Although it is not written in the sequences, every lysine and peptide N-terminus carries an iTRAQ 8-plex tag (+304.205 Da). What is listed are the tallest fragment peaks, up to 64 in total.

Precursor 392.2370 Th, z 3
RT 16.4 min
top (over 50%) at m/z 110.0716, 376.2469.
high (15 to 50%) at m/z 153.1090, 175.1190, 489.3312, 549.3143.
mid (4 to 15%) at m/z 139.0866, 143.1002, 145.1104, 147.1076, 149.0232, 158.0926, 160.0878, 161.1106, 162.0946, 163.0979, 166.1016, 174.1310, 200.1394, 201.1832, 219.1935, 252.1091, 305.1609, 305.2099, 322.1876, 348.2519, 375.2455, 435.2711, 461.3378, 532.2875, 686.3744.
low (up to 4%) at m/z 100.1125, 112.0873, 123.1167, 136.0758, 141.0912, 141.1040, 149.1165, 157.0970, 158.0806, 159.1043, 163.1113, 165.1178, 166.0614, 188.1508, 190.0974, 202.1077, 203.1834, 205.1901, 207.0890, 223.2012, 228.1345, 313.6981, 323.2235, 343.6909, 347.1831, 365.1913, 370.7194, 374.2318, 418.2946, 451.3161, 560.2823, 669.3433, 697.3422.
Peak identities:
- 110.0716: Imm-H
- 376.2469: b1
- 549.3143: y4
- 175.1190: y1
- 489.3312: b2
- 435.2711: y3
- 305.2099: intact tag
- 305.1609: y2-NH3
- 686.3744: y5
- 322.1876: y2
- 461.3378: a2
- 252.1091: internal-HN
- 200.1394: internal-NI-CO
- 532.2875: y4-NH3
- 158.0926: y1-NH3
- 348.2519: a1
- 228.1345: internal-NI
- 112.0873: Imm-R-NH3
- 343.6909: y5^2+
- 365.1913: internal-IHN
- 313.6981: b3^2+
- 669.3433: y5-NH3
- 370.7194: b4^2+
First choice: AIHNIFR
Assignment confidence: strong, 85%
Alternatives: ALHNIFR - very weak, 15%
Mods: only the fixed ones
Molecular formula: C47[13C]7H87N16[15N]O12
Theoretical neutral mass: 1173.6925 Da
Error: -2.9 ppm
Cleavages seen: 6 of 6
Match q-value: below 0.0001
Measured neutral mass: 1173.689 Da
Order not shown by the fragments: none

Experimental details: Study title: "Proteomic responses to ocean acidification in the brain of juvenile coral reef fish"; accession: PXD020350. Organism(s): Acanthochromis polyacanthus. Conditions of this sample: material: whole brain; time: juvenile, 5 weeks old; extract: protein, tryptic peptides, SCX fractionated; mixed channels: control and elevated CO2 (short-term, long-term, inter-generational) for sensitive and tolerant parental phenotypes. Proteins were digested with trypsin. The instrument in this experiment was Q Exactive HF.